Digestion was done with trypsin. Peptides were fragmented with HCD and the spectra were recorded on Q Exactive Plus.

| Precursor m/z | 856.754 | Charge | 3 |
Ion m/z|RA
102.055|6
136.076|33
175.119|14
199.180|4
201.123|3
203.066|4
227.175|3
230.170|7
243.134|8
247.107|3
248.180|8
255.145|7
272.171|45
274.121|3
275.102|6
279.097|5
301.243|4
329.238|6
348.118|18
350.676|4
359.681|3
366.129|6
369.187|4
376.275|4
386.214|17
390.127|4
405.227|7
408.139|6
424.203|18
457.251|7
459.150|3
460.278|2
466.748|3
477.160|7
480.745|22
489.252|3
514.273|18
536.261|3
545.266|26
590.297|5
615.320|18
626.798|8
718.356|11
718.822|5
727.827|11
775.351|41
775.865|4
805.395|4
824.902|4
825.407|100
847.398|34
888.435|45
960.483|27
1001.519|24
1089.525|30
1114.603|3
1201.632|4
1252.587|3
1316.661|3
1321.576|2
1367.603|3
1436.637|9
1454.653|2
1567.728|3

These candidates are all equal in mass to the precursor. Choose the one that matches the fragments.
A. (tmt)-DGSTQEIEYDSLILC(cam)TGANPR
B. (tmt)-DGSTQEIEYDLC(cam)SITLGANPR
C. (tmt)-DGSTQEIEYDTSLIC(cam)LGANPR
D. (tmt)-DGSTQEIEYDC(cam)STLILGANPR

(tmt)-DGSTQEIEYDSLILC(cam)TGANPR, labeled A. Matched b and y fragment ions: 22 for A, 15 for B, 15 for C and 15 for D.

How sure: secure, 99%
Explained peaks:
- imm. E, 102.055
- imm. Y, 136.076
- y1, 175.119
- int(LI-CO), 199.180
- int(SL), 201.123
- int(DS), 203.066
- int(LI), 227.175
- whole tag, 230.170
- int(EI), 243.134
- y2-NH3, 255.145
- y2, 272.171
- int(LC(cam)), 274.121
- int(YD), 279.097
- int(YDS-H2O), 348.118
- int(YDS), 366.129
- y3-NH3, 369.187
- y3, 386.214
- int(EYD-H2O), 390.127
- int(EYD), 408.139
- y4, 457.251
- b3, 489.252
- y5, 514.273
- b4, 590.297
- y6, 615.320
- b5, 718.356
- y7, 775.351
- b6, 847.398
- y8, 888.435
- b7, 960.483
- y9, 1001.519
- b8, 1089.525
- y10, 1114.603
- y11, 1201.632
- b9, 1252.587
- y12, 1316.661
- b10, 1367.603
- b11-H2O, 1436.637
- b11, 1454.653
- b12, 1567.728